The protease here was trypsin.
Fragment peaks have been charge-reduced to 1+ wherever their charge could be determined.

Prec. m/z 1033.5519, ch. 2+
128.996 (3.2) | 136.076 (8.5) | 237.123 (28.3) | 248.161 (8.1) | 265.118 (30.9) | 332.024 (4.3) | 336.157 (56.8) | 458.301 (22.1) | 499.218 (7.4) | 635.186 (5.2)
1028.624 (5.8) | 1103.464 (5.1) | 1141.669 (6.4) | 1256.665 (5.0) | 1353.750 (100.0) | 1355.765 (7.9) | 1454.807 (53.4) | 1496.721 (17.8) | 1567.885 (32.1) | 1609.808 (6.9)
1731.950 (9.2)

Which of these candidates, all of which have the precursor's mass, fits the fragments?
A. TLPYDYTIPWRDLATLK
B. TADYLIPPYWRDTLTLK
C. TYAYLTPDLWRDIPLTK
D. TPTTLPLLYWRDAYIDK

Candidate C. b and y ions matched: 0 for A, 0 for B, 9 for C and 0 for D.

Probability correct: 99%
Annotation:
1353.750 y(11)
336.157 b(3)
1454.807 y(12)
1567.885 y(13)
265.118 b(2)
237.123 a(2)
458.301 y(4)
136.076 imm(Y)
248.161 y(2)
499.218 b(4)
1141.669 y(9)